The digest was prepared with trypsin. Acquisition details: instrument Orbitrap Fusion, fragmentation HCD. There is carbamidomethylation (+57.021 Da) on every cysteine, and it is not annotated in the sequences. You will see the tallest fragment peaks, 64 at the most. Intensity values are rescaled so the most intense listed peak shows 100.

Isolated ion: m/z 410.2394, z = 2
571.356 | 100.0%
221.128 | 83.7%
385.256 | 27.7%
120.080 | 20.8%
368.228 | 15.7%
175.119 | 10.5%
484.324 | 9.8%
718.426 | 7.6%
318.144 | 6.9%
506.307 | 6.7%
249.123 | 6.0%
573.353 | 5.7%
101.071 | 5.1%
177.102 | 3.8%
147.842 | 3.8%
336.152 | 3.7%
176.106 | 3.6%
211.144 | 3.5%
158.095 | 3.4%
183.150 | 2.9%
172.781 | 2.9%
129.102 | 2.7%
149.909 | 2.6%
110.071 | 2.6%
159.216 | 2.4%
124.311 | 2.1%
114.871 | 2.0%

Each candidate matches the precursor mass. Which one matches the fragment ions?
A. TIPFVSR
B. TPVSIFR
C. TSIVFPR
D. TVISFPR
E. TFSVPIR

Option E. Match counts for b and y ions: 2 for A, 2 for B, 2 for C, 2 for D and 7 for E.

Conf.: firm, 99%
Identified fragments: 175.119 -> y1; 385.256 -> y3; 484.324 -> y4; 571.356 -> y5; 718.426 -> y6; 249.123 -> b2; 336.152 -> b3; 158.095 -> y1-NH3; 368.228 -> y3-NH3; 318.144 -> b3-H2O; 221.128 -> a2; 183.150 -> internal-PI-CO; 211.144 -> internal-PI; 120.080 -> immonium F